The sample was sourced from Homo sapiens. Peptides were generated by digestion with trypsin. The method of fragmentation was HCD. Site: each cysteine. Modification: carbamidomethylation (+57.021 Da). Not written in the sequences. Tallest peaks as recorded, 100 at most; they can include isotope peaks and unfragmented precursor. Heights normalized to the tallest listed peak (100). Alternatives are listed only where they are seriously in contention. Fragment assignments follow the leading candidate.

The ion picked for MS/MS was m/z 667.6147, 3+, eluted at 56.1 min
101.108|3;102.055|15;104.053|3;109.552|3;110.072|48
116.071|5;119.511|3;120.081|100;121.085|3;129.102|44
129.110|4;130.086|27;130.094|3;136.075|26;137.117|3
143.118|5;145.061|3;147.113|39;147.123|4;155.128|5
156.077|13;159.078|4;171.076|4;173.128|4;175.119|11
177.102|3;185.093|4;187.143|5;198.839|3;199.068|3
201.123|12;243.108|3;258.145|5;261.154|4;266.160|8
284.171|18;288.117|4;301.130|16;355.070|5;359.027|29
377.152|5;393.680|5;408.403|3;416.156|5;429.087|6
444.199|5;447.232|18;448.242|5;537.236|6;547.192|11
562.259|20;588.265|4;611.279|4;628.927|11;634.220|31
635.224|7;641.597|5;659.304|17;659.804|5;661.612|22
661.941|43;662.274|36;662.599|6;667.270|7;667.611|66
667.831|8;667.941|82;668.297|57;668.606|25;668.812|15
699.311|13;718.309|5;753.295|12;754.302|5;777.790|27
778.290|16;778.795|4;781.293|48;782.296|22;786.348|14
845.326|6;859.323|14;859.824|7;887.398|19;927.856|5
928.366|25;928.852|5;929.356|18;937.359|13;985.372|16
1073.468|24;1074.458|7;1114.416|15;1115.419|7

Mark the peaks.
147.113 is y1 | 284.171 is y2 | 447.232 is y3 | 562.259 is y4 | 699.311 is y5 | 786.348 is y6 | 393.680 is y6++ | 887.398 is y7 | 444.199 is y7++ | 1073.468 is y9 | 537.236 is y9++ | 547.192 is b4 | 634.220 is b5 | 781.293 is b6 | 928.366 is b7 | 985.372 is b8 | 1114.416 is b9 | 777.790 is b13++ | 859.323 is b14++ | 927.856 is b15++ | 129.102 is y1-H2O | 130.086 is y1-NH3 | 266.160 is y2-H2O | 753.295 is a6 | 661.612 is precursor-H2O+++ | 661.941 is precursor-NH3+++ | 667.611 is precursor+++ | 288.117 is internal-GET | 301.130 is internal-YH | 416.156 is internal-HN[+0.9840]Y | 101.108 is imm. K | 102.055 is imm. E | 110.072 is imm. H | 120.081 is imm. F | 136.075 is imm. Y | 121.085 is imm. F isotope | 635.224 is b5 isotope | 662.274 is precursor-NH3+++ isotope | 667.941 is precursor+++ isotope | 754.302 is a6 isotope | 778.290 is b13++ isotope | 778.795 is b13++ 2nd isotope | 782.296 is b6 isotope | 859.824 is b14++ isotope | 1115.419 is b9 isotope

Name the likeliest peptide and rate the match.
#1 CRDDSFFGETSHN[+0.9840]YHK [99%]

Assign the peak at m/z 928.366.
m/z 928.366 is identified as b7, representing the first 7 residues (CRDDSFF), charge 1+.

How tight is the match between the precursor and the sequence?
The m/z should be 667.6112 in theory, so the error is +5.2 ppm.

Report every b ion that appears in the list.
b4, b5, b6, b7, b8, b9, b13, b14 and b15.